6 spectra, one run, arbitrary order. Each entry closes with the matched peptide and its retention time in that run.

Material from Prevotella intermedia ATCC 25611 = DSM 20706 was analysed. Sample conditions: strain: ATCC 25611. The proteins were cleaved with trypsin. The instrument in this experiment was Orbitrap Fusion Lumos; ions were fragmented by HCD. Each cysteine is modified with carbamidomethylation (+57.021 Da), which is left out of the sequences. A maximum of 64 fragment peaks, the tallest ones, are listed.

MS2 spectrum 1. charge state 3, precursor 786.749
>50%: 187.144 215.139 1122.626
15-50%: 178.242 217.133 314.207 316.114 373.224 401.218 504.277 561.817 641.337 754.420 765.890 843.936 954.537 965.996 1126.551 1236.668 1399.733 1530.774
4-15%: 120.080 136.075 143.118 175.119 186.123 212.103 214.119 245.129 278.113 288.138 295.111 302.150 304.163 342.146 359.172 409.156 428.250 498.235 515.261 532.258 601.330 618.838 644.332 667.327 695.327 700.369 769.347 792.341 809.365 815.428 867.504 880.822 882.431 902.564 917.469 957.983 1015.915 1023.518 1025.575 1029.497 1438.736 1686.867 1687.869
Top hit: TLVNPFGVMYNPASILHTVER
P(correct): 99%
Annotated peaks: 1122.63: y10 | 215.14: b2 | 187.14: a2 | 1236.67: y11 | 966.00: y17(2+) | 754.42: y6 | 561.82: y10(2+) | 1399.73: y12 | 641.34: y5 | 1530.77: y13 | 314.21: b3 | 954.54: y8 | 217.13: int. PF-28 | 765.89: y13(2+) | 843.94: y15(2+) | 401.22: int. PFGV | 504.28: y4 | 302.15: int. PFG | 245.13: int. PF | 214.12: int. VN | 700.37: y12(2+) | 867.50: y7 | 288.14: int. GVM | 428.25: b4 | 1025.58: y9 | 409.16: int. MYN | 120.08: immonium F | 212.10: int. NP | 136.08: immonium Y | 532.26: int. PFGVM | 917.47: y16(2+) | 175.12: y1 | 1687.87: y15 isotope | 695.33: int. PFGVMY | 359.17: int. NPF | 186.12: int. VN-28 | 618.84: y11(2+) | 304.16: y2 | 278.11: int. YN | 815.43: y14(2+) | 1686.87: y15 | 295.11: int. MY
RT (min): 52.8

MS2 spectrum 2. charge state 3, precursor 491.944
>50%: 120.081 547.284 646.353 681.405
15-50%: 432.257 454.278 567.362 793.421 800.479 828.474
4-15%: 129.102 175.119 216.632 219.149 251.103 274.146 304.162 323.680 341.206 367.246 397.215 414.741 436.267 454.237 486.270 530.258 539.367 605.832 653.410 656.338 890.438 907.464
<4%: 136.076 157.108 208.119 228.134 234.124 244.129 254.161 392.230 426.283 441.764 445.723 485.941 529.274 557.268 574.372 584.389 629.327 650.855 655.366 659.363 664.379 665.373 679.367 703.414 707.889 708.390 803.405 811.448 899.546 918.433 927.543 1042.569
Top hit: RPISINFVDKER
P(correct): 99%
Annotated peaks: 547.28: y4 | 681.41: b6 | 120.08: immonium F | 646.35: y5 | 454.28: b4 | 567.36: b5 | 432.26: y3 | 828.47: b7 | 793.42: y6 | 800.48: a7 | 539.37: a5 | 175.12: y1 | 907.46: y7 | 486.27: prec-17(3+) | 436.27: b4-18 | 367.25: b3 | 397.22: y6(2+) | 323.68: y5(2+) | 304.16: y2 | 341.21: b6(2+) | 530.26: y4-17 | 653.41: a6 | 274.15: y4(2+) | 890.44: y7-17 | 454.24: y7(2+) | 414.74: b7(2+) | 216.63: y3(2+) | 659.36: y11(2+) | 157.11: y1-18 | 254.16: b2 | 1042.57: b9 | 426.28: a4 | 664.38: b6-17 | 485.94: prec-18(3+) | 208.12: y3-17(2+) | 811.45: b7-17 | 529.27: y4-18 | 629.33: y5-17 | 927.54: b8 | 445.72: y7-17(2+) | 899.55: a8 | 228.13: int. IN | 244.13: int. DK | 650.86: y11-17(2+)
RT (min): 27.2

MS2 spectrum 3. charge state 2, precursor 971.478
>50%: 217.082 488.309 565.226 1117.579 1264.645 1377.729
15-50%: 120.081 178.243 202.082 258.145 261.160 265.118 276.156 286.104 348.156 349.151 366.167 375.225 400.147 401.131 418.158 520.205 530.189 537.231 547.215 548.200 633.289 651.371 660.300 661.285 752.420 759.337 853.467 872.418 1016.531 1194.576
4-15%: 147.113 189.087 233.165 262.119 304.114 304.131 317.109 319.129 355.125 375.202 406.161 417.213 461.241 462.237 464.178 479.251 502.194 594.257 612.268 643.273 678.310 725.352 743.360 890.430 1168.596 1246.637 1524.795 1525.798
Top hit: TDSNFLFTYTTYLVEK
P(correct): 99%
Annotated peaks: 1264.65: y10 | 1117.58: y9 | 217.08: b2 | 1377.73: y11 | 565.23: b5 | 488.31: y4 | 853.47: y7 | 349.15: int. SNF | 202.08: int. SN | 1016.53: y8 | 400.15: b4-18 | 375.23: y3 | 651.37: y5 | 752.42: y6 | 276.16: y2 | 548.20: b5-17 | 258.15: y2-18 | 120.08: immonium F | 537.23: a5 | 418.16: b4 | 286.10: b3-18 | 547.22: b5-18 | 401.13: b4-17 | 348.16: int. TYT-18 | 366.17: int. TYT | 265.12: int. TY | 661.29: b6-17 | 261.16: int. FL | 660.30: b6-18 | 678.31: b6 | 262.12: int. NF | 147.11: y1 | 189.09: a2 | 464.18: int. DSNF | 1525.80: y12 isotope | 304.11: b3 | 1524.80: y12 | 479.25: int. TTYL | 1246.64: y10-18 | 462.24: int. SNFL | 317.11: int. DSN | 375.20: int. NFL | 233.17: int. FL-28
RT (min): 54.6

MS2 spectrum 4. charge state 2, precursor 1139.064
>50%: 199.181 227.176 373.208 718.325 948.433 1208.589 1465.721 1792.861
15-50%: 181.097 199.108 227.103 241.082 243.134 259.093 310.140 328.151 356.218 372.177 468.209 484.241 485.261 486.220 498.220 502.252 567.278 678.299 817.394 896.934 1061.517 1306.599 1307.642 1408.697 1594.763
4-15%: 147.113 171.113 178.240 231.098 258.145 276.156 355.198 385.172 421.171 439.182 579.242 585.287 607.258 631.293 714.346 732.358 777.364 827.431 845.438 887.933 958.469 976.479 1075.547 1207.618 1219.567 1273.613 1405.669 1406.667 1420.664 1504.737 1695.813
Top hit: LLEEPTEGTVFLMVSEEPEK
P(correct): 99%
Annotated peaks: 1208.59: y10 | 199.18: a2 | 373.21: y3 | 227.18: b2 | 718.33: y6 | 1792.86: y16 | 1465.72: y13 | 948.43: y8 | 356.22: b3 | 817.39: y7 | 1061.52: y9 | 259.09: int. EE | 484.24: y4-18 | 243.13: int. LE | 1594.76: y14 | 502.25: y4 | 199.11: int. PT | 310.14: int. EPT-18 | 372.18: int. LEE | 328.15: int. EPT | 227.10: int. EP | 486.22: int. PTEGT | 1408.70: y12 | 896.93: y16(2+) | 181.10: int. PT-18 | 485.26: b4 | 241.08: int. EE-18 | 1695.81: y15 | 231.10: int. TE | 631.29: y5 | 385.17: int. PTEG | 585.29: int. PTEGTV | 171.11: int. PT-28 | 258.15: y2-18 | 147.11: y1 | 355.20: y3-18 | 887.93: y16-18(2+) | 276.16: y2
RT (min): 50.6

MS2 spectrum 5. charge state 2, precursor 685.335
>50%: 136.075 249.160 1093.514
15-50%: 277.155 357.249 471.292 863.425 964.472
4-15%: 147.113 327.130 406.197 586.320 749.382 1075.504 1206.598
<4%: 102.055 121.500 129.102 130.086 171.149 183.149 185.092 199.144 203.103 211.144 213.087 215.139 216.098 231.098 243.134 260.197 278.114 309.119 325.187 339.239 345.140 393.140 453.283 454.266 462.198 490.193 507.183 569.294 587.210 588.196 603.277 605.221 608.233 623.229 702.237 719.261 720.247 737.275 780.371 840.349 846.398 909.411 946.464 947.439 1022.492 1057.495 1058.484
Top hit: YIETNYDNPIK
P(correct): 99%
Annotated peaks: 249.16: a2 | 1093.51: y9 | 136.08: immonium Y | 964.47: y8 | 357.25: y3 | 277.16: b2 | 863.43: y7 | 471.29: y4 | 1075.50: y9-18 | 749.38: y6 | 586.32: y5 | 147.11: y1 | 1206.60: y10 | 406.20: b3 | 327.13: int. DNP | 454.27: y4-17 | 129.10: y1-18 | 243.13: int. IE | 490.19: int. YDNP | 183.15: int. PI-28 | 130.09: y1-17 | 947.44: y8-17 | 215.14: int. IE-28 | 260.20: y2 | 846.40: y7-17 | 213.09: int. ET-18 | 211.14: int. PI | 325.19: int. NPI | 569.29: y5-17 | 393.14: int. NYD | 231.10: int. ET | 339.24: y3-18 | 946.46: y8-18 | 278.11: int. NY | 345.14: int. ETN | 603.28: b5-18 | 216.10: int. TN | 453.28: y4-18 | 507.18: int. NYDN | 203.10: int. ET-28 | 102.06: immonium E
RT (min): 31.0

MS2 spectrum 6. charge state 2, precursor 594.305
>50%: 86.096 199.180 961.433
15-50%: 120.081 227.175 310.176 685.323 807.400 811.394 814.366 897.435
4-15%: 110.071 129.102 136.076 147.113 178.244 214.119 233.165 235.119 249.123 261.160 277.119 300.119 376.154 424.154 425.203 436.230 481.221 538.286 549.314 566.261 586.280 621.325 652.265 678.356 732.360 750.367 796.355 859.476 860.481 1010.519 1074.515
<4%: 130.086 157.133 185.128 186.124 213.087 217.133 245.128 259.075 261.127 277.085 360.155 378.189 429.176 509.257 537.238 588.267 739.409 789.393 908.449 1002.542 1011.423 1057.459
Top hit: LLFEM[Oxidation]IDYK
P(correct): 99%
Annotated peaks: 199.18: a2 | 961.43: y7 | 86.10: immonium L/I | 897.44: y7-64 | 227.18: b2 | 310.18: y2 | 814.37: y6 | 120.08: immonium F | 685.32: y5 | 425.20: y3 | 147.11: y1 | 750.37: y6-64 | 129.10: y1-18 | 1074.52: y8 | 424.15: int. FEM[Oxidation] | 277.12: int. FE | 621.33: y5-64 | 1010.52: y8-64 | 249.12: int. FE-28 | 538.29: y4 | 481.22: y7(2+) | 376.15: int. M[Oxidation]ID | 136.08: immonium Y | 233.17: int. LF-28 | 261.16: int. LF | 796.36: y6-18 | 130.09: y1-17 | 537.24: int. LFEM[Oxidation] | 261.13: int. M[Oxidation]I | 259.08: int. EM[Oxidation]-18 | 277.09: int. EM[Oxidation]
RT (min): 41.7